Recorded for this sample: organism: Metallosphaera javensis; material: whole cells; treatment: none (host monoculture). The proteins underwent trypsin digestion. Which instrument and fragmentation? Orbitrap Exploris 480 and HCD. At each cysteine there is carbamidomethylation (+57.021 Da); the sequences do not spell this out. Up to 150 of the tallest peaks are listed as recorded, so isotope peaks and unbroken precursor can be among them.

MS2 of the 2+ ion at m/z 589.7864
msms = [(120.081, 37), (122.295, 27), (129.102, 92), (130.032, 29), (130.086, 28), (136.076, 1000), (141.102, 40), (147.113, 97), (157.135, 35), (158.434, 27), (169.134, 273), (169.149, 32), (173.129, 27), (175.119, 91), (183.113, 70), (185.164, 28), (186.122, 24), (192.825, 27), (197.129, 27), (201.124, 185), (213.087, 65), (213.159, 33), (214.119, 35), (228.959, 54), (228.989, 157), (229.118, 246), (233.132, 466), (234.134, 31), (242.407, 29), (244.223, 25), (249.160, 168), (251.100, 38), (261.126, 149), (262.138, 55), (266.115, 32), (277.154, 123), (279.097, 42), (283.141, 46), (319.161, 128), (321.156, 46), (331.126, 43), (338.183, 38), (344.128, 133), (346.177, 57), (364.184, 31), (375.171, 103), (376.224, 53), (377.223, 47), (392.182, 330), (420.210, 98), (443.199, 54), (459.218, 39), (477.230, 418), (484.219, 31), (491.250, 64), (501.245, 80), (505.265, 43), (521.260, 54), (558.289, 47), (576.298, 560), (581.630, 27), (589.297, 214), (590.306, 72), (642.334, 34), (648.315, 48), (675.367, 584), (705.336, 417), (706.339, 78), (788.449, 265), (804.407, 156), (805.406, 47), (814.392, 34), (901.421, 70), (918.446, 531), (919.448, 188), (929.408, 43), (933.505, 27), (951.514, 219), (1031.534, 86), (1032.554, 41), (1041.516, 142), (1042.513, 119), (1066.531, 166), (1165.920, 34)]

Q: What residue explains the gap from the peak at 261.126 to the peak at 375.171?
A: The separation is 114.045, consistent with asparagine (N) at residue mass 114.043.

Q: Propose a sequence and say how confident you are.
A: M(ox)INVGFYYR - very strong

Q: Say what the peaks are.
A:
120.081 → Imm-F
136.076 → Imm-Y
175.119 → y1
197.129 → b2-CH4SO
233.132 → a2
234.134 → a2 iso1
261.126 → b2
321.156 → y2-NH3
338.183 → y2
375.171 → b3
484.219 → y3-NH3
501.245 → y3
648.315 → y4
705.336 → y5
706.339 → y5 iso1
804.407 → y6
805.406 → y6 iso1
901.421 → y7-NH3
918.446 → y7
919.448 → y7 iso1
1031.534 → y8

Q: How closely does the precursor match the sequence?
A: With a calculated m/z of 589.7868, the error comes to -0.7 ppm.

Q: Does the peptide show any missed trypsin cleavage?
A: None.

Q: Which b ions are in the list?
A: b2 and b3.

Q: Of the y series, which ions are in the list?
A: y1, y2, y3, y4, y5, y6, y7 and y8.